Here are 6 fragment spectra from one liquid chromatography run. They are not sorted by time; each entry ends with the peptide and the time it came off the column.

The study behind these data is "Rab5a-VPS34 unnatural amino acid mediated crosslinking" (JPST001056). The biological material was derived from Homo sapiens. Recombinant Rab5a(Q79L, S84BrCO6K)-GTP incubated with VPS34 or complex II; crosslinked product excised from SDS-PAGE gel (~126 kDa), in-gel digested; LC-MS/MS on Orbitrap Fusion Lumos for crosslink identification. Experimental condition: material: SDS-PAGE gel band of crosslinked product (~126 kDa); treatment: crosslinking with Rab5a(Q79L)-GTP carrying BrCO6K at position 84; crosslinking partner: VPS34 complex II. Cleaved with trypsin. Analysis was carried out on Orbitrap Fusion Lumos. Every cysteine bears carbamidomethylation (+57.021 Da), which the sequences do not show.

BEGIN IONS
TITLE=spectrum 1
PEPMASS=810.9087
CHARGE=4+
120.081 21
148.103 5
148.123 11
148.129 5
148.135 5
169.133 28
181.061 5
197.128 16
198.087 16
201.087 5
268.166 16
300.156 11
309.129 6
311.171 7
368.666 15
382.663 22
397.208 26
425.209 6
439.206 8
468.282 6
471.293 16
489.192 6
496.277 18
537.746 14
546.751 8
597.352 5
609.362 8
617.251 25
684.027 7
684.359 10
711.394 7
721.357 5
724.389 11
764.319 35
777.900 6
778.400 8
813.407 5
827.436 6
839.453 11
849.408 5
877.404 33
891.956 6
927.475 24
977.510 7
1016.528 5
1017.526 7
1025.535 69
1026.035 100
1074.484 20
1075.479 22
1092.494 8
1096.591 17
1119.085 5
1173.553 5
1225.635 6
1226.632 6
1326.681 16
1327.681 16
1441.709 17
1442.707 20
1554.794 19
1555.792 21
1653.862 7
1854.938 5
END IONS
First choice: HGFM[Oxidation]QFIQSVPVAEVLDTEGSIQNFFRK
Assignment confidence: 0.99
Runners-up: none in contention
Marked peaks:
* 1026.035 = y(18)^2+ iso1
* 1025.535 = y(18)^2+
* 764.319 = b(6)
* 877.404 = b(7)
* 169.133 = int(VP-CO)
* 397.208 = int(PVAE)
* 617.251 = b(5)
* 927.475 = y(16)^2+
* 1075.479 = b(9)-H2O iso1
* 382.663 = b(6)^2+
* 120.081 = imm(F)
* 1555.792 = y(13) iso1
* 1074.484 = b(9)-H2O
* 1442.707 = y(12) iso1
* 1554.794 = y(13)
* 496.277 = int(PVAEV)
* 1096.591 = y(9)
* 1441.709 = y(12)
* 268.166 = int(PVA)
* 197.128 = int(VP)
* 1327.681 = y(11) iso1
* 1326.681 = y(11)
* 537.746 = b(9)-H2O^2+
* 839.453 = y(6)
* 300.156 = int(VAE)
* 684.359 = y(18)^3+ iso1
* 609.362 = int(PVAEVL)
* 546.751 = b(9)^2+
* 778.400 = y(13)^2+ iso1
* 439.206 = b(7)^2+
* 1092.494 = b(9)
* 711.394 = y(5)
* 1653.862 = y(14)
* 684.027 = y(18)^3+
* 489.192 = b(4)
* 777.900 = y(13)^2+
* 827.436 = y(14)^2+
* 1226.632 = y(10) iso1
* 891.956 = y(15)^2+
* 309.129 = b(5)^2+
* 1225.635 = y(10)
* 849.408 = a(7)
* 201.087 = int(AE)
* 813.407 = b(7)-CH4SO
* 1173.553 = b(10)-H2O
* 721.357 = y(12)^2+
* 1016.528 = y(18)-H2O^2+
* 597.352 = y(4)
Elution time: 102.8 minutes

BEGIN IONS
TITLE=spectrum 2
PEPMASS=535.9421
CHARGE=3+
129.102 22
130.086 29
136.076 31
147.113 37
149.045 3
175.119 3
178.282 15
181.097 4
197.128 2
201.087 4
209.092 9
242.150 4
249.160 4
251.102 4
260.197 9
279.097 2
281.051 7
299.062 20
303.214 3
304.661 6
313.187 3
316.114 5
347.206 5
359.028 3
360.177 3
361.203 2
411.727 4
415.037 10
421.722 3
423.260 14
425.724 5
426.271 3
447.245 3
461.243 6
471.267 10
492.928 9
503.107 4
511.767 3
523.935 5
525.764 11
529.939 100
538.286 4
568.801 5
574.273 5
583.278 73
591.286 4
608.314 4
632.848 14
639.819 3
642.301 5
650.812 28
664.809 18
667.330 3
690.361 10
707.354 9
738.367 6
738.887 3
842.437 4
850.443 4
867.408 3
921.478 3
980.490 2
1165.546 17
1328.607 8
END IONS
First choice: EPDKRLEAEDYLK
Assignment confidence: 0.99
Runners-up: none in contention
Marked peaks:
* 529.939 = parent-H2O^3+
* 583.278 = b(10)-H2O^2+
* 147.113 = y(1)
* 136.076 = imm(Y)
* 130.086 = y(1)-NH3
* 129.102 = y(1)-H2O
* 664.809 = b(11)-H2O^2+
* 1165.546 = b(10)-H2O
* 632.848 = y(10)^2+
* 423.260 = y(3)
* 525.764 = b(9)-H2O^2+
* 690.361 = y(11)^2+
* 209.092 = b(2)-H2O
* 260.197 = y(2)
* 492.928 = y(12)^3+
* 1328.607 = b(11)-H2O
* 738.367 = y(6)
* 304.661 = b(5)-H2O^2+
* 461.243 = b(8)-H2O^2+
* 316.114 = int(AED)
* 568.801 = y(9)^2+
* 425.724 = b(7)-H2O^2+
* 608.314 = b(5)-H2O
* 850.443 = b(7)-H2O
* 201.087 = int(EA)
* 251.102 = int(DY-CO)
* 538.286 = y(4)
* 921.478 = b(8)-H2O
* 667.330 = y(5)
* 738.887 = y(12)^2+
* 867.408 = y(7)
* 279.097 = int(DY)
* 361.203 = b(6)-H2O^2+
* 980.490 = y(8)
Elution time: 39.2 minutes

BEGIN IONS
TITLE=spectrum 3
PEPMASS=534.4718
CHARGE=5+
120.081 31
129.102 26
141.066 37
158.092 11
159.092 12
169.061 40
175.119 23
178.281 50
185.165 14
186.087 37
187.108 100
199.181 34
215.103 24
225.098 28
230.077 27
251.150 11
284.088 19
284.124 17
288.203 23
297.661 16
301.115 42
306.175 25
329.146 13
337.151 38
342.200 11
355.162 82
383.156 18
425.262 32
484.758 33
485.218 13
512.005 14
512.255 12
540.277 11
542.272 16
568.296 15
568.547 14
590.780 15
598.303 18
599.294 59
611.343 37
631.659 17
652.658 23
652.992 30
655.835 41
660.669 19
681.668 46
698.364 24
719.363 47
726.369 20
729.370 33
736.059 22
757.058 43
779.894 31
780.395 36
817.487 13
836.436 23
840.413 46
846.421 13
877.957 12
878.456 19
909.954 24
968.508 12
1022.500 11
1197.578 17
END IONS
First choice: ANDVLLSHM[Oxidation]ITFLNDKNDWHLR
Assignment confidence: 0.99
Runners-up: none in contention
Marked peaks:
* 187.108 = int(DV-CO)
* 599.294 = y(9)^2+
* 719.363 = y(17)^3+
* 681.668 = y(16)^3+
* 840.413 = y(6)
* 757.058 = y(18)^3+
* 301.115 = b(3)
* 655.835 = y(10)^2+
* 169.061 = b(2)-NH3
* 611.343 = y(4)
* 186.087 = b(2)
* 780.395 = y(12)^2+ iso1
* 729.370 = y(11)^2+
* 484.758 = y(7)^2+
* 425.262 = y(3)
* 120.081 = imm(F)
* 779.894 = y(12)^2+
* 652.992 = y(15)^3+ iso1
* 225.098 = int(SH)
* 230.077 = int(ND)
* 306.175 = y(4)^2+
* 909.954 = y(14)^2+
* 215.103 = int(DV)
* 836.436 = y(13)^2+
* 288.203 = y(2)
* 652.658 = y(15)^3+
* 175.119 = y(1)
* 726.369 = y(5)
* 284.088 = b(3)-NH3
* 878.456 = y(14)-CH4SO^2+ iso1
* 383.156 = b(4)-NH3
* 1197.578 = y(9)
* 297.661 = y(4)-NH3^2+
* 542.272 = y(8)^2+
* 590.780 = y(9)-NH3^2+
* 329.146 = int(NDV)
* 485.218 = int(LSHM[Oxidation])
* 159.092 = imm(W)
* 877.957 = y(14)-CH4SO^2+
* 968.508 = y(7)
* 158.092 = a(2)
* 251.150 = int(HL)
Elution time: 68.9 minutes

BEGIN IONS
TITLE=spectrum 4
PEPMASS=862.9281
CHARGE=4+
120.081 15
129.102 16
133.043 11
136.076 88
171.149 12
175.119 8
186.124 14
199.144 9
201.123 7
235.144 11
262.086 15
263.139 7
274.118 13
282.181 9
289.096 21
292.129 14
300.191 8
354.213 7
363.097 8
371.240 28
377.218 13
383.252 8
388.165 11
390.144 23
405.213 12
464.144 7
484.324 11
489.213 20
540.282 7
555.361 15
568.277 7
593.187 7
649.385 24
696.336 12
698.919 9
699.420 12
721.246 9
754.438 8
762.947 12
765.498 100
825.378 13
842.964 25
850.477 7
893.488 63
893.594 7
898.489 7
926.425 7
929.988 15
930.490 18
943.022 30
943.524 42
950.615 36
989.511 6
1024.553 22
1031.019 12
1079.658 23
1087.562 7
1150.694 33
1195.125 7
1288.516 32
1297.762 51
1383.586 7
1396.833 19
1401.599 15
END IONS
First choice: FSGLYQETCSDLYVTCQVFAEGKPLALPVR
Assignment confidence: 0.99
Runners-up: none in contention
Marked peaks:
* 765.498 = y(7)
* 136.076 = imm(Y)
* 893.488 = y(16)^2+
* 1297.762 = y(12)
* 943.524 = y(17)^2+ iso1
* 950.615 = y(9)
* 1150.694 = y(11)
* 1288.516 = b(11)
* 943.022 = y(17)^2+
* 371.240 = y(3)
* 842.964 = y(15)^2+
* 649.385 = y(12)^2+
* 1079.658 = y(10)
* 390.144 = int(TCQ)
* 1024.553 = y(18)^2+
* 289.096 = int(CQ)
* 489.213 = int(VTCQ)
* 1396.833 = y(13)
* 555.361 = y(5)
* 262.086 = int(TC)
* 120.081 = imm(F)
* 1401.599 = b(12)
* 186.124 = y(3)^2+
* 292.129 = b(3)
* 825.378 = b(7)
* 377.218 = a(4)
* 274.118 = b(3)-H2O
* 699.420 = y(13)^2+ iso1
* 696.336 = b(6)
* 762.947 = y(14)^2+
* 405.213 = b(4)
* 484.324 = y(4)
* 235.144 = int(YV-CO)
* 388.165 = int(CQV)
* 133.043 = imm(C(cam))
* 698.919 = y(13)^2+
* 282.181 = int(PLA)
* 754.438 = y(14)-NH3^2+
* 175.119 = y(1)
* 383.252 = y(7)^2+
* 363.097 = int(CSD)
* 201.123 = int(VT)
* 540.282 = a(5)
* 263.139 = int(YV)
* 464.144 = int(TCSD)
* 354.213 = y(3)-NH3
* 926.425 = b(8)
* 1383.586 = b(12)-H2O
* 893.594 = y(8)
* 568.277 = b(5)
Elution time: 92.7 minutes

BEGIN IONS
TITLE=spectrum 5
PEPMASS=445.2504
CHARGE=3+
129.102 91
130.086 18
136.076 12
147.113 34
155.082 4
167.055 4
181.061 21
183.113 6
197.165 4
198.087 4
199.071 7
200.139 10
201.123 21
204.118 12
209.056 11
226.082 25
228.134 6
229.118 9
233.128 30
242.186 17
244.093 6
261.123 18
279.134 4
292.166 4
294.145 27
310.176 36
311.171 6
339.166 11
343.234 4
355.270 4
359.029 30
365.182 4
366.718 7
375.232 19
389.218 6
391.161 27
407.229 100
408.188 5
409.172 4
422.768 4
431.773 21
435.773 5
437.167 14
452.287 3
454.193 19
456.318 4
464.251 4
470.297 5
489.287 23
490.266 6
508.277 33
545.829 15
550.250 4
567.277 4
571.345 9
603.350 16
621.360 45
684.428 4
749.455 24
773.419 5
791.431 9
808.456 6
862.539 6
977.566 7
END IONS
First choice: ENLDLKLTPYK
Assignment confidence: 0.99
Runners-up: none in contention
Marked peaks:
* 407.229 = y(3)
* 129.102 = y(1)-H2O
* 621.360 = y(5)
* 310.176 = y(2)
* 147.113 = y(1)
* 508.277 = y(4)
* 233.128 = int(PY-CO)
* 226.082 = b(2)-H2O
* 749.455 = y(6)
* 489.287 = y(8)^2+
* 431.773 = y(7)^2+
* 201.123 = int(LD-CO)
* 454.193 = b(4)-H2O
* 375.232 = y(6)^2+
* 261.123 = int(PY)
* 130.086 = y(1)-NH3
* 242.186 = int(LK)
* 603.350 = y(5)-H2O
* 545.829 = y(9)^2+
* 204.118 = y(3)^2+
* 136.076 = imm(Y)
* 339.166 = b(3)-H2O
* 200.139 = int(NL-CO)
* 229.118 = int(LD)
* 977.566 = y(8)
* 366.718 = y(6)-NH3^2+
* 862.539 = y(7)
* 808.456 = b(7)-H2O
* 244.093 = b(2)
* 228.134 = int(NL)
* 490.266 = y(4)-H2O
* 389.218 = y(3)-H2O
* 470.297 = int(LDLK)
* 567.277 = b(5)-H2O
* 456.318 = int(LKLT)
* 343.234 = int(KLT)
* 422.768 = y(7)-H2O^2+
* 355.270 = int(LKL)
* 292.166 = y(2)-H2O
Elution time: 52.0 minutes

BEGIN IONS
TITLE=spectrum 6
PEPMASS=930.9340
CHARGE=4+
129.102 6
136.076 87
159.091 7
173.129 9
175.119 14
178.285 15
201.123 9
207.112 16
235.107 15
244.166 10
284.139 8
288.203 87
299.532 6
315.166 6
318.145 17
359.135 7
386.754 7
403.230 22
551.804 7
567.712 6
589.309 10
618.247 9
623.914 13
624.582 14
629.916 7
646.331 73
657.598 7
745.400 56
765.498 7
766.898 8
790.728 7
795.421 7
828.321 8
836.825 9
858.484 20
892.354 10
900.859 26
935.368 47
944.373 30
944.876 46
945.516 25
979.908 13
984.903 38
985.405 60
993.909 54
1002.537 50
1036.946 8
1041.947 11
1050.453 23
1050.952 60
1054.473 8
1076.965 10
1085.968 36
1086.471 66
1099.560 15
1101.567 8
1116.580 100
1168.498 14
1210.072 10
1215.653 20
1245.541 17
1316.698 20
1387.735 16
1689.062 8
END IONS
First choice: EDGCVVDM[Oxidation]HHFNSGAQSVLAYATVNGSLVGWDLR
Assignment confidence: 0.98
Runners-up: none in contention
Marked peaks:
* 1116.580 = y(10)
* 136.076 = imm(Y)
* 288.203 = y(2)
* 646.331 = y(5)
* 1086.471 = b(20)^2+ iso1
* 985.405 = b(18)-H2O^2+ iso1
* 745.400 = y(6)
* 993.909 = b(18)^2+
* 1002.537 = y(9)
* 935.368 = b(17)-H2O^2+
* 944.876 = b(17)^2+ iso1
* 984.903 = b(18)-H2O^2+
* 1085.968 = b(20)^2+
* 944.373 = b(17)^2+
* 900.859 = b(16)^2+
* 945.516 = y(8)
* 1050.453 = b(19)^2+
* 403.230 = y(3)
* 1316.698 = y(12)
* 858.484 = y(7)
* 1215.653 = y(11)
* 1387.735 = y(13)
* 207.112 = int(AY-CO)
* 1099.560 = y(10)-NH3
* 235.107 = int(AY)
* 175.119 = y(1)
* 1076.965 = b(20)-H2O^2+
* 589.309 = y(4)
* 836.825 = b(15)^2+
* 173.129 = int(TV-CO)
* 201.123 = int(TV)
* 828.321 = b(15)-NH3^2+
* 766.898 = y(14)-H2O^2+
* 629.916 = b(17)^3+
* 359.135 = int(GWD)
* 159.091 = imm(W)
* 315.166 = int(QSV)
Elution time: 90.0 minutes